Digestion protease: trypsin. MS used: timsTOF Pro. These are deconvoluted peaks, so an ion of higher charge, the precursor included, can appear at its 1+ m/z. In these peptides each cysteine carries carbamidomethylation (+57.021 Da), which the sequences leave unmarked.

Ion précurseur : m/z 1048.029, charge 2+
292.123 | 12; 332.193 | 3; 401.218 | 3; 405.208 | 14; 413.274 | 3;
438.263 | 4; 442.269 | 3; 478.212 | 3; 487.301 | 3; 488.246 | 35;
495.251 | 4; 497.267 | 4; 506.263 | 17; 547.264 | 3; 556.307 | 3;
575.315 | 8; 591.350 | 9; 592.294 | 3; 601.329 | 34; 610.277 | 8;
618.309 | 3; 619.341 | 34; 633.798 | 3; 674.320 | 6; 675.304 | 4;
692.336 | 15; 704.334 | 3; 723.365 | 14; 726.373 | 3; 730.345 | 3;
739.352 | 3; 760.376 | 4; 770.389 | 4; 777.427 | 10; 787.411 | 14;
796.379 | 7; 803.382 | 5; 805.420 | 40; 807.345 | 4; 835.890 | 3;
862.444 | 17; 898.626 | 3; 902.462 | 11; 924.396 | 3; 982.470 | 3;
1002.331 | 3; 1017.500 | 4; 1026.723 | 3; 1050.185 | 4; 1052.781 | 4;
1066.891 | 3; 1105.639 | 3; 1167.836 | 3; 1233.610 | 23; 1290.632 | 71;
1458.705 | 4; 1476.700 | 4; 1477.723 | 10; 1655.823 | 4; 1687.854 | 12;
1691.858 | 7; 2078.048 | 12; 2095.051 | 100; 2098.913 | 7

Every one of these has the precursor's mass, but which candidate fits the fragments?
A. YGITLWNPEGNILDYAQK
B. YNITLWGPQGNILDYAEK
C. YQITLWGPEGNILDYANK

YQITLWGPEGNILDYANK, listed as C. b and y ions matched in the spectrum: 0 for A, 0 for B and 13 for C.

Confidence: 99%
Marked peaks: y3 (332.19), y4 (495.25), y5 (610.28), y6 (723.37), y11 (1233.61), y12 (1290.63), y13 (1476.70), y16^2 (902.46), b2 (292.12), b3 (405.21), b4 (506.26), b5 (619.34), b6 (805.42), b7 (862.44), y13-18 (1458.71), y13-17^2 (730.35), b4-18 (488.25), b5-18 (601.33), b6-18 (787.41), a5 (591.35), a6 (777.43), prec (2095.05), internal TLW (401.22)